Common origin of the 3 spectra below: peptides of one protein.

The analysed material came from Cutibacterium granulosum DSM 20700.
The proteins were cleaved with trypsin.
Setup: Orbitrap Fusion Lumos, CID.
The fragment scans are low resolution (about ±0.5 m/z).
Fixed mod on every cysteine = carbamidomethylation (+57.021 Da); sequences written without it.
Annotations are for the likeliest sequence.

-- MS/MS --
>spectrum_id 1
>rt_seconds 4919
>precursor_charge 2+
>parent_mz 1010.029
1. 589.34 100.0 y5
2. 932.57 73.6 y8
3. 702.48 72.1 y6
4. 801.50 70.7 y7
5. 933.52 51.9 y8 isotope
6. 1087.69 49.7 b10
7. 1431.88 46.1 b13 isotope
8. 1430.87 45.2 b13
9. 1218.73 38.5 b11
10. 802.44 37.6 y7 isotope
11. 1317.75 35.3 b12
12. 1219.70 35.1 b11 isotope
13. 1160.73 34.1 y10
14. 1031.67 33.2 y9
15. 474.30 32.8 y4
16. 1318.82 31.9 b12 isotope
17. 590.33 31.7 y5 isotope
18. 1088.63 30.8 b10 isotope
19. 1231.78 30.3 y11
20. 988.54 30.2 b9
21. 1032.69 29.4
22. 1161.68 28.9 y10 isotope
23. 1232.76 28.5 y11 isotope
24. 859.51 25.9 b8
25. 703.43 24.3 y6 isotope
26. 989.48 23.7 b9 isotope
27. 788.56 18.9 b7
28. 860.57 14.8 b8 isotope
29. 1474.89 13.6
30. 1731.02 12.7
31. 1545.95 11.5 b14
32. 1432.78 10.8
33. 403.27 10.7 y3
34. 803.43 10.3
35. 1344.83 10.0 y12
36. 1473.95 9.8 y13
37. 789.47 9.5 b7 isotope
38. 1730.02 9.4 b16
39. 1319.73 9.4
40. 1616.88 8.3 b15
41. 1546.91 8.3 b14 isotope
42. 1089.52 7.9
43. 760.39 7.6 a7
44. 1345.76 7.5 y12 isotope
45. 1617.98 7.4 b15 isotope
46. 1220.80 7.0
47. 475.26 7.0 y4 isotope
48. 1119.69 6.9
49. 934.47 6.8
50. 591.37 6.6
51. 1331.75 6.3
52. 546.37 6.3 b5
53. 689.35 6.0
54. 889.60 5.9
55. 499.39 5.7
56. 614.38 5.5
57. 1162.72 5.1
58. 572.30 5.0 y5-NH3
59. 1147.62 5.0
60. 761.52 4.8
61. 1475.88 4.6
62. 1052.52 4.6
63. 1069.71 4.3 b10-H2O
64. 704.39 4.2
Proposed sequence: VADFIELAEVMVLDALDR, firm

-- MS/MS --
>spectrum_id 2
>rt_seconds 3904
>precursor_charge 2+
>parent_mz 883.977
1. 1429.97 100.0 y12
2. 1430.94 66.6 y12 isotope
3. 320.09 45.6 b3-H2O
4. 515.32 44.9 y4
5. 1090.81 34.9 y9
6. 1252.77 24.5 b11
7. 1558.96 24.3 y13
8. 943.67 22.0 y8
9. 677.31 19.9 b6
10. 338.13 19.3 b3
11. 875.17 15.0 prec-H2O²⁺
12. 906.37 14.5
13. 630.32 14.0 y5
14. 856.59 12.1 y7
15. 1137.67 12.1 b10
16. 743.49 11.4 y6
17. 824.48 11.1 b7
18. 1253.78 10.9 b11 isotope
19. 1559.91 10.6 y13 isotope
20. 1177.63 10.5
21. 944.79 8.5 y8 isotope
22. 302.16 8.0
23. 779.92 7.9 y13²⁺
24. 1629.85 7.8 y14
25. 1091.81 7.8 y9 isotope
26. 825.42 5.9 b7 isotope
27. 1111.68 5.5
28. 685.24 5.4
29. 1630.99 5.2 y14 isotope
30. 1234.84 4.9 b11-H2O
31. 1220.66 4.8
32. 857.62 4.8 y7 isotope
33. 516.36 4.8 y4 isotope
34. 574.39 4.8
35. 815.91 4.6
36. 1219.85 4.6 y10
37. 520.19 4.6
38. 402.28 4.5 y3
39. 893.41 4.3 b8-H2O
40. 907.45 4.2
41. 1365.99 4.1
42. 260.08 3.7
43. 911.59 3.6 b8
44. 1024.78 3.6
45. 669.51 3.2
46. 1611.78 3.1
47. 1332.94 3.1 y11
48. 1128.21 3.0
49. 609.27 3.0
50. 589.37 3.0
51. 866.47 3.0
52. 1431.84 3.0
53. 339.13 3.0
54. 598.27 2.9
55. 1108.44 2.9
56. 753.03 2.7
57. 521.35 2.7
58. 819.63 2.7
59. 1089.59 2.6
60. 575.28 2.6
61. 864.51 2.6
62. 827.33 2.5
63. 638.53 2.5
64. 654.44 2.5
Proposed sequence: HAEPLEFSLIDLQVR, firm

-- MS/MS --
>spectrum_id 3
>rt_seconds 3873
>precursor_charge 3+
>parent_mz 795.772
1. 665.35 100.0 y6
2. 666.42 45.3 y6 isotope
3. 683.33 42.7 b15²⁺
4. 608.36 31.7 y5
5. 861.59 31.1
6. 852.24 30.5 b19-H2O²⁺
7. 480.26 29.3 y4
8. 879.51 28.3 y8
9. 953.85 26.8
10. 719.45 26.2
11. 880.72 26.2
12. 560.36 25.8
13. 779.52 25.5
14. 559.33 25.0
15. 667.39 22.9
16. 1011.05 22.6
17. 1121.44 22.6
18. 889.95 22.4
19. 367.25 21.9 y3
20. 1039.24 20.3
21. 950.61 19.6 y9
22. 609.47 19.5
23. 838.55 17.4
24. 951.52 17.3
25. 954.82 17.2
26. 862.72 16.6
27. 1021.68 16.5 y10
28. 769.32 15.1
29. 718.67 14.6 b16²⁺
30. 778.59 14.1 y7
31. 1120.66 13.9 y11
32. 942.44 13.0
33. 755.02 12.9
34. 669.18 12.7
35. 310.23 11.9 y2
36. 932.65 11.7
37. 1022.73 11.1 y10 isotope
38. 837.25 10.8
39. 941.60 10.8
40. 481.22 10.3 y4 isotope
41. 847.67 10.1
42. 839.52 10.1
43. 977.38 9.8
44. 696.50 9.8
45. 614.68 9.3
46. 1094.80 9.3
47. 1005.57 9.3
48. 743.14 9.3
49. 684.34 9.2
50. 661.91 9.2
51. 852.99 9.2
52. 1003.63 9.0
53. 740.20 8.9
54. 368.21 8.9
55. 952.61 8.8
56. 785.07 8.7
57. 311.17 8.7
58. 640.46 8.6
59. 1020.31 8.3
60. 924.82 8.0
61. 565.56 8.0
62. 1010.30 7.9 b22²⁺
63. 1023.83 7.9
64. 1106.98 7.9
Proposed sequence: M(+15.99)HVIVVGAGLAGSGVAATLGQLGYK, firm

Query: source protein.
Succinate dehydrogenase (sdhA, A0A9X5LTU8).

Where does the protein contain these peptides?
MHVIVVGAGLAGSGVAATLGQLGYK (47-71), VADFIELAEVMVLDALDR (573-590), HAEPLEFSLIDLQVR (633-647).

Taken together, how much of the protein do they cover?
Of 650 residues, they cover 58 (9%).